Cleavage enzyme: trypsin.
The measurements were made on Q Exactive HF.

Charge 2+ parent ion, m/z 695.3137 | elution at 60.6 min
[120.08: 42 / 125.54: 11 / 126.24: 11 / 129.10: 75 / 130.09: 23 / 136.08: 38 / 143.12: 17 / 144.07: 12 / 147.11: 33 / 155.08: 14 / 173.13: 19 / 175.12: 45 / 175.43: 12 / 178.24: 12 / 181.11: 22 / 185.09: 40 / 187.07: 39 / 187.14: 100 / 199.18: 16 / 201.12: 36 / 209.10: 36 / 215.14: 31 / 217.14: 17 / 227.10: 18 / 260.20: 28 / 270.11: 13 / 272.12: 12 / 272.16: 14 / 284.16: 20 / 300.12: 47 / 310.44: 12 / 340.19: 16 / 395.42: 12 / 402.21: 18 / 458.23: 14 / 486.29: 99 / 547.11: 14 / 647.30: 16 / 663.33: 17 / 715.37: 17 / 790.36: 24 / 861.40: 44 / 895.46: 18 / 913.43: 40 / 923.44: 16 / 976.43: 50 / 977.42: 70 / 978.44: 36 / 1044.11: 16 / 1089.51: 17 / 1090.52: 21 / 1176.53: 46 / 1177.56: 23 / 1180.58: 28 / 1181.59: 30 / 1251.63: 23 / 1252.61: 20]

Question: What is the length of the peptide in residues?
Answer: Length: 12 residues.

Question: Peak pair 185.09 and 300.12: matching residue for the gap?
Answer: The gap equals 115.03 and corresponds to aspartate (D), which has a residue mass of 115.03.

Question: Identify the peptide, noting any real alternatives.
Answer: (ac)-AADIDM(ox)NDPELK (0.99)

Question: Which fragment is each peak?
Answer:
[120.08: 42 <unknown> / 125.54: 11 <unknown> / 126.24: 11 <unknown> / 129.10: 75 <y1-18> / 130.09: 23 <y1-17> / 136.08: 38 <unknown> / 143.12: 17 <unknown> / 144.07: 12 <unknown> / 147.11: 33 <y1> / 155.08: 14 <unknown> / 173.13: 19 <unknown> / 175.12: 45 <unknown> / 175.43: 12 <unknown> / 178.24: 12 <unknown> / 181.11: 22 <unknown> / 185.09: 40 <b2> / 187.07: 39 <unknown> / 187.14: 100 <unknown> / 199.18: 16 <unknown> / 201.12: 36 <unknown> / 209.10: 36 <unknown> / 215.14: 31 <unknown> / 217.14: 17 <unknown> / 227.10: 18 <unknown> / 260.20: 28 <y2> / 270.11: 13 <unknown> / 272.12: 12 <a3> / 272.16: 14 <unknown> / 284.16: 20 <unknown> / 300.12: 47 <b3> / 310.44: 12 <unknown> / 340.19: 16 <int(PEL)> / 395.42: 12 <unknown> / 402.21: 18 <unknown> / 458.23: 14 <unknown> / 486.29: 99 <y4> / 547.11: 14 <unknown> / 647.30: 16 <unknown> / 663.33: 17 <unknown> / 715.37: 17 <y6> / 790.36: 24 <unknown> / 861.40: 44 <unknown> / 895.46: 18 <unknown> / 913.43: 40 <y8-64> / 923.44: 16 <unknown> / 976.43: 50 <unknown> / 977.42: 70 <y8> / 978.44: 36 <unknown> / 1044.11: 16 <unknown> / 1089.51: 17 <unknown> / 1090.52: 21 <y9> / 1176.53: 46 <unknown> / 1177.56: 23 <unknown> / 1180.58: 28 <unknown> / 1181.59: 30 <unknown> / 1251.63: 23 <unknown> / 1252.61: 20 <unknown>]

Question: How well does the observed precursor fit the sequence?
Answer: The m/z calculates to 695.3138, so the error is -0.1 ppm.

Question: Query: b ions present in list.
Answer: b2 and b3.

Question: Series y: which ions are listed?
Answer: y1, y2, y4, y6, y8 and y9.

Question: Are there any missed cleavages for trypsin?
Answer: No missed sites.